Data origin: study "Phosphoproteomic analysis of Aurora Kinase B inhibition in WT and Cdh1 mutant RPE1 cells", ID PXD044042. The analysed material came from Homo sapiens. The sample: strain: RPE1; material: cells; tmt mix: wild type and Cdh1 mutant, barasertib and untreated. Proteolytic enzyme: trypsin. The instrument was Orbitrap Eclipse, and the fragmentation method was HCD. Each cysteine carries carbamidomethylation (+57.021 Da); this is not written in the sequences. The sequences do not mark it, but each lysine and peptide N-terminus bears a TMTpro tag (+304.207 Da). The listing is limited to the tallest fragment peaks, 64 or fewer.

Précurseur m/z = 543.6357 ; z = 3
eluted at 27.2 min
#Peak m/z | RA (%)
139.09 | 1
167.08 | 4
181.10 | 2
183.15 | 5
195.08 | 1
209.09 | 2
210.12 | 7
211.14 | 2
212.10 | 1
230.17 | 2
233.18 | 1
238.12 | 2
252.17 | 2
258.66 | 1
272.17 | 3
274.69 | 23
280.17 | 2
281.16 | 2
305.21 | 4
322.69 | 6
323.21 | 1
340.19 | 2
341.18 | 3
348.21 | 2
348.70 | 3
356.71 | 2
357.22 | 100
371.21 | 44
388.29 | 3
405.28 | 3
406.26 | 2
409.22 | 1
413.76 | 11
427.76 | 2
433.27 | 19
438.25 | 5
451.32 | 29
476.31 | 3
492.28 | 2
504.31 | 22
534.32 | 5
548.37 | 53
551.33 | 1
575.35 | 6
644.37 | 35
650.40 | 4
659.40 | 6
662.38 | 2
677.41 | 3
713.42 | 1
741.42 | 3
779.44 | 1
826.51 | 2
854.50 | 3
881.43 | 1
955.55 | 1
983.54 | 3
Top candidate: QAAS(ph)PLEPK
Probability correct: 99%
Modifications: phosphorylation on S4
Formula: C57[13C]14H120N13[15N]4O23P
Error: +1.3 ppm
Explained intensity: 48%
Bonds covered: 6 of 8
From protein: Nuclear mitotic apparatus protein 1 (NUMA1, Q14980)
Protein positions: 268-276
Protein's organism: Homo sapiens
Residues the ladder does not order: S4-L6
Identified fragments: 451.32 [y1] | 548.37 [y2] | 274.69 [y2 2+] | 677.41 [y3] | 433.27 [b1] | 504.31 [b2] | 575.35 [b3] | 659.40 [y3-H2O] | 644.37 [b4-H3PO4] | 741.42 [b5-H3PO4] | 854.50 [b6-H3PO4] | 983.54 [b7-H3PO4] | 405.28 [a1] | 476.31 [a2] | 183.15 [int. PL-CO] | 211.14 [int. PL] | 340.19 [int. PLE] | 305.21 [cleaved tag]